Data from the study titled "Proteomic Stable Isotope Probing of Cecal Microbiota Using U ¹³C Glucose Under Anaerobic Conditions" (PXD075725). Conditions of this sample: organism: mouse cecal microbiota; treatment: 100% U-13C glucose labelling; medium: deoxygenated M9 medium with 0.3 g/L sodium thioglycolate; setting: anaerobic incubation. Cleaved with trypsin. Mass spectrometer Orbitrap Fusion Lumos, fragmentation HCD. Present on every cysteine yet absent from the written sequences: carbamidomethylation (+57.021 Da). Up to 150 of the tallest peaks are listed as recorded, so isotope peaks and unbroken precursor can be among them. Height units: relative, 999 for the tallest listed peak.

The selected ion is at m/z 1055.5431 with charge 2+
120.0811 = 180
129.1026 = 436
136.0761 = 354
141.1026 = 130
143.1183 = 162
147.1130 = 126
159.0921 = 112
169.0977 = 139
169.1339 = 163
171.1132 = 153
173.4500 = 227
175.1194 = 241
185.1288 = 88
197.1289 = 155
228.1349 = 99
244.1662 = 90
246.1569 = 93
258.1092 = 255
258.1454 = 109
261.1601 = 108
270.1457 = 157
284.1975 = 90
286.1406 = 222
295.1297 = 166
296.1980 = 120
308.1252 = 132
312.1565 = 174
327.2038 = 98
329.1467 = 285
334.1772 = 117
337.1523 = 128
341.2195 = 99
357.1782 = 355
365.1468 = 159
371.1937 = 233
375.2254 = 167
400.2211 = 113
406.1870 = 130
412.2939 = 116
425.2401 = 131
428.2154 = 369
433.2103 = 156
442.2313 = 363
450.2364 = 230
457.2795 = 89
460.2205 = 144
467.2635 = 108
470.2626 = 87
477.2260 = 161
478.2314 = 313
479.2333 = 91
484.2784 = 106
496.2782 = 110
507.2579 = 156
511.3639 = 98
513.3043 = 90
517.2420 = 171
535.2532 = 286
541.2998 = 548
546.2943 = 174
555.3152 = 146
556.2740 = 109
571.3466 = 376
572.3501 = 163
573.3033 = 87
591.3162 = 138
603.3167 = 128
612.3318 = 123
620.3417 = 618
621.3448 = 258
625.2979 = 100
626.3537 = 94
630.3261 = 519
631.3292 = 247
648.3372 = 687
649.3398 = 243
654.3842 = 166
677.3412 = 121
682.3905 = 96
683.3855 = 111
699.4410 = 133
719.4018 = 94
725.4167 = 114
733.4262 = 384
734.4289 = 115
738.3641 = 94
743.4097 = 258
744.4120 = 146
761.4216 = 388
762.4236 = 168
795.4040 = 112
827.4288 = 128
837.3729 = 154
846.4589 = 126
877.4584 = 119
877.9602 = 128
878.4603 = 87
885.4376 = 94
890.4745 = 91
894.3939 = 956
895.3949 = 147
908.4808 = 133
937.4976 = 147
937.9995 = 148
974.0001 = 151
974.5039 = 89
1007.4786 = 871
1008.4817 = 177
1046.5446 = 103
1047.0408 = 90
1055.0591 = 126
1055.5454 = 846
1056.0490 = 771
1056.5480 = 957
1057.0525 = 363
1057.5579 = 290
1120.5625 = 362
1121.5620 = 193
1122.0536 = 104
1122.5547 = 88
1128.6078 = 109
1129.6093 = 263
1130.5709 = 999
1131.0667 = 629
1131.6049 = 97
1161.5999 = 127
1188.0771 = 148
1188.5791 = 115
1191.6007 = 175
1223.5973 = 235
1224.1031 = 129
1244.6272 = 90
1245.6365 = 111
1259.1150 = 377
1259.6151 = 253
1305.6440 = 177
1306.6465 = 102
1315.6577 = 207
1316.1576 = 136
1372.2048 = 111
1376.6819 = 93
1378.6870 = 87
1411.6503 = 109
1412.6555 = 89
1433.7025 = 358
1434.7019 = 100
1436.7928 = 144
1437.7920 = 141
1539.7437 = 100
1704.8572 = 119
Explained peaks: imm F (120.08); y1-H2O (129.10); y1 (147.11); imm W (159.09); y2-H2O (258.15); b4 (357.18); y3 (375.23); y5 (571.35); y5+i (572.35); y6 (699.44); y15²⁺ (877.46); y15²⁺+i (877.96); y15²⁺+2i (878.46); p-H2O²⁺ (1046.54); p-H2O²⁺+i (1047.04); p²⁺ (1055.55); p²⁺+i (1056.05); p²⁺+2i (1056.55); p²⁺+3i (1057.05); b13 (1411.65); b13+i (1412.66); y13 (1436.79); y13+i (1437.79); b14 (1539.74)
Rank 1: GALDWMGPFHDAIKPVVEK (90%)
Modified residues: none | Chemical formula: C98H148N24O26S | Calculated monoisotopic mass: 2109.0717 Da | Explained intensity: 20% | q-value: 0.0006